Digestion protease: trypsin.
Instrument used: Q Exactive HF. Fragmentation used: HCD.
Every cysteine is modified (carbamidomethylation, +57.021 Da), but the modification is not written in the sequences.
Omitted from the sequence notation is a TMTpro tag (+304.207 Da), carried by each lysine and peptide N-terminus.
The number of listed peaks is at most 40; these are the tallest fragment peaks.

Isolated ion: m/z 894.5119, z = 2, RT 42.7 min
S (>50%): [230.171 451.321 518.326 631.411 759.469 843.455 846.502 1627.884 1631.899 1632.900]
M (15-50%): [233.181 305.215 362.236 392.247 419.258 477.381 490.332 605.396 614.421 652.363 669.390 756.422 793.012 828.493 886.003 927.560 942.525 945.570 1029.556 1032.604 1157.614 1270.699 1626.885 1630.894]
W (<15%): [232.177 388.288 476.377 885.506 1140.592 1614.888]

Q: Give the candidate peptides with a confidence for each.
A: GGVIQSVSSW[Dioxidation]K
Estimated probability: 0.90
Other contenders: nothing close

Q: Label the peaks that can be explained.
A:
305.215: tag ion
362.236: b1+
419.258: b2+
451.321: y1+
490.332: a3+
518.326: b3+
631.411: b4+
652.363: y2-NH3+
669.390: y2+
756.422: y3+
759.469: b5+
828.493: b6-H2O+
843.455: y4+
846.502: b6+
885.506: precursor-H2O++
886.003: precursor-NH3++
927.560: b7-H2O+
942.525: y5+
945.570: b7+
1029.556: y6+
1032.604: b8+
1140.592: y7-NH3+
1157.614: y7+
1270.699: y8+

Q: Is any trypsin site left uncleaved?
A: No.